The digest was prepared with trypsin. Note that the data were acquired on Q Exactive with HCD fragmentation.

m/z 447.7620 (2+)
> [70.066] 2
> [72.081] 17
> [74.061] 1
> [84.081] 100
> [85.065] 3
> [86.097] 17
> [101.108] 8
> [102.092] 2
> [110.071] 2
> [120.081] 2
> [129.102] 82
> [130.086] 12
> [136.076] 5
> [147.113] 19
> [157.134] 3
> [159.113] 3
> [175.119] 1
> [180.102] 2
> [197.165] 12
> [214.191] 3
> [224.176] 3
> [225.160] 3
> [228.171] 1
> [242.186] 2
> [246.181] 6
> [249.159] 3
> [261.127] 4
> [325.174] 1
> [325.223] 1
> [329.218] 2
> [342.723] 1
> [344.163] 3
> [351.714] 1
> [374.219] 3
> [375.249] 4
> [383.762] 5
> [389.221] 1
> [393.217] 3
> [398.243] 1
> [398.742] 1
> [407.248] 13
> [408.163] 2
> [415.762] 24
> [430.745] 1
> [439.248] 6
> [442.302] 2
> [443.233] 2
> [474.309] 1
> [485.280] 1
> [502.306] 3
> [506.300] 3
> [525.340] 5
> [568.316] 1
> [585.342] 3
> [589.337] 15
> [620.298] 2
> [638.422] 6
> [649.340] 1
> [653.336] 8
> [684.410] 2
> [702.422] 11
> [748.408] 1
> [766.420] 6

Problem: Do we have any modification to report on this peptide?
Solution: Reportable modification: yes; oxidation on M3 and oxidation on M5.

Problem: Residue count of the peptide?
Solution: Number of residues: 7.

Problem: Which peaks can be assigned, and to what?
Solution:
- immonium K-NH3, 84.081
- y1-H2O, 129.102
- p-CH4SO++, 415.762
- y1, 147.113
- immonium L/I, 86.097
- immonium V, 72.081
- y5-CH4SO, 589.337
- y1-NH3, 130.086
- y6-CH4SO, 702.422
- y5, 653.336
- a1, 101.108
- p-NH3++, 439.248
- y6, 766.420
- y2, 246.181
- y4, 506.300
- b4, 502.306
- a2, 214.191
- b2-NH3, 225.160
- b5-CH4SO, 585.342
- y3, 393.217
- b2-H2O, 224.176
- b2, 242.186
- y3-CH4SO, 329.218
- internal M(+15.99)LM(+15.99), 408.163
- y4-CH4SO, 442.302
- b6-CH4SO, 684.410
- b6, 748.408
- b3, 389.221
- b4-NH3, 485.280
- y2-H2O, 228.171
- a4, 474.309
- b3-CH4SO, 325.223
- b5, 649.340
- b5++, 325.174

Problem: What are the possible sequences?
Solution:
1. KIM(+15.99)LM(+15.99)VK 0.99

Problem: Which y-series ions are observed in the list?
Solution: y1, y2, y3, y4, y5 and y6.

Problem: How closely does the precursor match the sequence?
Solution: A theoretical m/z of 447.7612 puts the error at +1.8 ppm.

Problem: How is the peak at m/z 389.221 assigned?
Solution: Assignment for m/z 389.221: b3, i.e. the first 3 residues (KIM), charge 1+.